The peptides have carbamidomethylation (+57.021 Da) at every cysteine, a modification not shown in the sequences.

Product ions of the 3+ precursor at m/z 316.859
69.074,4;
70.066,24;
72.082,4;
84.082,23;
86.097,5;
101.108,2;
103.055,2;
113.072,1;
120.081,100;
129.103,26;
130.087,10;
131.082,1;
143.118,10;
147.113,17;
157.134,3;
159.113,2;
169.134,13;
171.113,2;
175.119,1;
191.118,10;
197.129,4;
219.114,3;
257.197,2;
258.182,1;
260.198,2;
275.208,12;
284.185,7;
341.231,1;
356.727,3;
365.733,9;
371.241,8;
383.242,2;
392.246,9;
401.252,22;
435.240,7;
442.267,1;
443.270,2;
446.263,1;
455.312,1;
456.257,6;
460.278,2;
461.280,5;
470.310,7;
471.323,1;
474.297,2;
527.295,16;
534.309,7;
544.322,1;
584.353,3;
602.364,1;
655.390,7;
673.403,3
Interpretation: FAIRADKK
Probability: 99%
Alternatives: none
Monoisotopic mass: 947.5553 Da
Intensity explained: 63%
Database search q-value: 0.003
Protein match: NADH-cytochrome b5 reductase 3 (Cyb5r3, Q9DCN2)
Residues: 157-164
Organism: Mus musculus
Precursor neutral mass: 947.555 Da
Ions assigned:
84.082  K-NH3 immonium
86.097  L/I immonium
101.108  K immonium
120.081  F immonium
129.103  y1-H2O
130.087  y1-NH3
147.113  y1
191.118  a2
219.114  b2
257.197  y2-H2O
258.182  y2-NH3
275.208  y2
341.231  internal AIR
356.727  y6-H2O++
365.733  y6++
392.246  y7-H2O++
401.252  y7++
456.257  internal IRAD

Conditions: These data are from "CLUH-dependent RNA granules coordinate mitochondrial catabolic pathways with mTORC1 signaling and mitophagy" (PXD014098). Sample species: Mus musculus. The sample: material: primary hepatocytes; genotype: liver-specific Cluh knockout. Protease for the digest: trypsin. Instrument: Q Exactive, HCD.